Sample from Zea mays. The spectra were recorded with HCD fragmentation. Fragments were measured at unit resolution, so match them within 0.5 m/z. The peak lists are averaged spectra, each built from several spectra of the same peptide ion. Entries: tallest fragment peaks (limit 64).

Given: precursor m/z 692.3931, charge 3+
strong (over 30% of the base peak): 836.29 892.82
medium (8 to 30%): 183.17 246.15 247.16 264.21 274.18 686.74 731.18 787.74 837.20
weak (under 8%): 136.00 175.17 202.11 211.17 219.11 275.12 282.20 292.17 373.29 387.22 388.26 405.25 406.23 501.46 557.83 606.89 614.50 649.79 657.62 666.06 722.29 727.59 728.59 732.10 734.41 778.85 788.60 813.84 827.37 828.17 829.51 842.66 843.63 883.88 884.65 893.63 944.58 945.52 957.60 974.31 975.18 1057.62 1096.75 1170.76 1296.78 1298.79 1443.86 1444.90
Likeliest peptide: QYLPIFTVRDDLLQVVR
Estimated confidence: very high, 99%
Monoisotopic mass: 2074.1575 Da; Bonds covered: 11 of 16
Peak identities:
- y_1, 175.17
- y_2, 274.18
- y_6, 727.59
- y_7, 842.66
- y_8, 957.60
- y_11^2+, 657.62
- y_12^2+, 731.18
- y_13^2+, 787.74
- y_14^2+, 836.29
- y_15^2+, 892.82
- y_16^2+, 974.31
- b_2, 292.17
- b_3, 405.25
- b_3-H2O, 387.22
- b_8-H2O, 944.58
- a_2, 264.21
- parent-H2O^3+, 686.74
- Y immonium, 136.00
- b_3 isotope, 406.23
- y_6 isotope, 728.59